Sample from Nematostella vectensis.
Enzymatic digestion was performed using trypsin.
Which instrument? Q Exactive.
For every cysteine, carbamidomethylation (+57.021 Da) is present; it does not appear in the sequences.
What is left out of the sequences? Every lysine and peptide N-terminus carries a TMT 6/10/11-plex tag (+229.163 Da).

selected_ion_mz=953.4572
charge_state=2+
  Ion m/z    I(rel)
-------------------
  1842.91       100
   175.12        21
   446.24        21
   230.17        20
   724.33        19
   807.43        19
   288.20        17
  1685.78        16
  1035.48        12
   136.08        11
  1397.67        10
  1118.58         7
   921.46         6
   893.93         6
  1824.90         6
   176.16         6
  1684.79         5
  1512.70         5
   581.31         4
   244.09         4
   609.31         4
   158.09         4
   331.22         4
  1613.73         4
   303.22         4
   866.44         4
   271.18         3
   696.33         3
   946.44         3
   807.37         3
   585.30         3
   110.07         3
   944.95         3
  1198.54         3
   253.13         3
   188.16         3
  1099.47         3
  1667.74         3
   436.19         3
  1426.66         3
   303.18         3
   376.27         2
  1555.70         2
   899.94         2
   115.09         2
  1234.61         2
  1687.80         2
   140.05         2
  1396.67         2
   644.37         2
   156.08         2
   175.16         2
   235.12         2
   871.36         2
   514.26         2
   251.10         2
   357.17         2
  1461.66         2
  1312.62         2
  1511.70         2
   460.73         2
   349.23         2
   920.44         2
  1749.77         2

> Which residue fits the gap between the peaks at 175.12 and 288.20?
The difference is 113.08, which corresponds to leucine or isoleucine (L/I), residue mass 113.08.

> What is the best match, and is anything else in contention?
TDYDM[Oxidation]IDYLNELR, probability 99%

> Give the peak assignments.
136.08 → imm. Y
158.09 → y1-NH3
175.12 → y1
230.17 → tag ion
271.18 → y2-NH3
288.20 → y2
303.22 → a1
331.22 → b1
357.17 → internal LNE
446.24 → b2
514.26 → y4-NH3
581.31 → a3
609.31 → b3
644.37 → y5
696.33 → a4
724.33 → b4
807.37 → b5-CH4SO
807.43 → y6
871.36 → b5
921.46 → p-CH4SO(2+)
944.95 → p-NH3(2+)
1035.48 → b7-CH4SO
1099.47 → b7
1118.58 → y9-CH4SO
1198.54 → b8-CH4SO
1396.67 → y11-CH4SO
1511.70 → y12-CH4SO